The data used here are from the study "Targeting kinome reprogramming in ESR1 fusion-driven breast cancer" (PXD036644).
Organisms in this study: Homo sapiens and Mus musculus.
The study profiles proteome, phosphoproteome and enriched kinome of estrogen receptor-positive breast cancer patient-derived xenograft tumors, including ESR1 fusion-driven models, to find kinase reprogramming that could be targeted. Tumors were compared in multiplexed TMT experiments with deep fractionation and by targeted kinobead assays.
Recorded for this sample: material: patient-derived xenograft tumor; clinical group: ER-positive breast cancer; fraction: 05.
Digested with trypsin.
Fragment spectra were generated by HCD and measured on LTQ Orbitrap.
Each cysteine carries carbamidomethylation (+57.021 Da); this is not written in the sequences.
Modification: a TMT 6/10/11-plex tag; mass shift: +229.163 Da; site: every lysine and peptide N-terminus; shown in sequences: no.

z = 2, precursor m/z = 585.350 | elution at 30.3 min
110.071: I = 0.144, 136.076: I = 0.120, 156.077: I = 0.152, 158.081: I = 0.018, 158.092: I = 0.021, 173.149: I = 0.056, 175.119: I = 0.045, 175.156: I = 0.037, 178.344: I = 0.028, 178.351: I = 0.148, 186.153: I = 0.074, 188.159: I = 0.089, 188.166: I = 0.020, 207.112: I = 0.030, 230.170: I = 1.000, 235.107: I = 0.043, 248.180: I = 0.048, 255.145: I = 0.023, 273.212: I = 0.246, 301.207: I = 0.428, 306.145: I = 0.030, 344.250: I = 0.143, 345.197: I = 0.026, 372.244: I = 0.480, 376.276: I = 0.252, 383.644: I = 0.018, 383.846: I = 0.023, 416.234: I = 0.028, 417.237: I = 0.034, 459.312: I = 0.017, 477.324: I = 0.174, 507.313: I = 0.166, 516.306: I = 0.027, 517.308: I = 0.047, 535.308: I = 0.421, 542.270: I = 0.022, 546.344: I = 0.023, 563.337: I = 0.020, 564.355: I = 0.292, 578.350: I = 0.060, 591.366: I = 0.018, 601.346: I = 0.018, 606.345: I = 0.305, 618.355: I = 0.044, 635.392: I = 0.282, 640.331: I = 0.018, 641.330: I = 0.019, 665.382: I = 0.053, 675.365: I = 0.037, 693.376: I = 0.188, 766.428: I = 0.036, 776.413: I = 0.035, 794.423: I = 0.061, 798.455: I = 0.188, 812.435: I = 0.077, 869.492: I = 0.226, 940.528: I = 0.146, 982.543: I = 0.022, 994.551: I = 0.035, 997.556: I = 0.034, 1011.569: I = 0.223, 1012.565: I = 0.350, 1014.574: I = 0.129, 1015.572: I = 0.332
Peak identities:
| m/z | ion |
|---|---|
| 230.170 | intact tag |
| 372.244 | b2 |
| 301.207 | b1 |
| 535.308 | b3 |
| 606.345 | b4 |
| 564.355 | y3 |
| 635.392 | y4 |
| 376.276 | y1 |
| 273.212 | a1 |
| 869.492 | y6 |
| 798.455 | y5 |
| 693.376 | b5 |
| 477.324 | y2 |
| 507.313 | a3 |
| 344.250 | a2 |
| 136.076 | imm Y |
| 794.423 | b6 |
| 578.350 | a4 |
| 665.382 | a5 |
| 235.107 | internal-AY |
| 675.365 | b5-H2O |
| 766.428 | a6 |
| 776.413 | b6-H2O |
| 207.112 | internal-AY-CO |
| 306.145 | internal-AYA |
| 546.344 | y3-H2O |
| 459.312 | y2-H2O |
Match: AAYASTK [99%]
Calculated mass: 1168.6858 Da
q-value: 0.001
From protein: Perilipin-3 (PLIN3, O60664)
Residues: 44-50
Protein's organism: Homo sapiens
Measured neutral mass: 1168.685 Da
Residues the ladder does not order: none